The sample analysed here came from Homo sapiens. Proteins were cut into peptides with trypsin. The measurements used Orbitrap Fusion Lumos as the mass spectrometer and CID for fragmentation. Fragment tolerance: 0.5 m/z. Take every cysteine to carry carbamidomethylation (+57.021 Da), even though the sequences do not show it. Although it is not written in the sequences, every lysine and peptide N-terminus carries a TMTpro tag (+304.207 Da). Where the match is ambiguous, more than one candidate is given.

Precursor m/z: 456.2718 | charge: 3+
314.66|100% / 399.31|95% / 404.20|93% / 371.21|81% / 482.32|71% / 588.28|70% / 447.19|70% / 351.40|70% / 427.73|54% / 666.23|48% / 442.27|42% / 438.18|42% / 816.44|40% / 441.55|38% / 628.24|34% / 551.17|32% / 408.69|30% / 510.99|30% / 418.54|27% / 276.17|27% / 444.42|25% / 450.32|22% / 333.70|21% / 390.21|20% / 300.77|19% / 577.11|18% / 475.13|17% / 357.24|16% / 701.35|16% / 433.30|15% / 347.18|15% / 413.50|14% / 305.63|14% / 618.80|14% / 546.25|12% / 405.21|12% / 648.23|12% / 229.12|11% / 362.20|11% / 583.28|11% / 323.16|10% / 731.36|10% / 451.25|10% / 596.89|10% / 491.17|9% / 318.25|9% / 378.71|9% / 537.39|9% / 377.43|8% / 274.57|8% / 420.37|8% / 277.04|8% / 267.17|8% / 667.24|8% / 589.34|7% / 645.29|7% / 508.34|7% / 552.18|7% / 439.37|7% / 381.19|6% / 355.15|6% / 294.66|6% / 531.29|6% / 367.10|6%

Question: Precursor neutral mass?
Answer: Multiplying (m/z − 1.00728) by 3 gives a neutral mass of 1365.794 Da.

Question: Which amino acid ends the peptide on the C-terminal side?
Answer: That is arginine (R).

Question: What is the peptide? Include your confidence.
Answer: VALLDFGATR
Est. probability: 99%

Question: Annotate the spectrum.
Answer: 267.17 [y5-H2O++]; 276.17 [y2 or y5++]; 294.66 [b3++]; 333.70 [y6++]; 347.18 [y3]; 381.19 [y7-H2O++]; 390.21 [y7++]; 404.20 [y4 or b1]; 408.69 [b5++]; 447.19 [y8++ or a2]; 450.32 [prec-H2O+++]; 482.32 [y9++ or b6++]; 510.99 [b7++]; 537.39 [b8-H2O++]; 546.25 [b8++]; 551.17 [y5]; 552.18 [y5 isotope]; 588.28 [b3]; 589.34 [b3 isotope]; 596.89 [b9++]; 666.23 [y6]; 667.24 [y6 isotope]; 701.35 [b4]; 816.44 [b5]

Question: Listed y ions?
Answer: y3, y5, y6 and y7.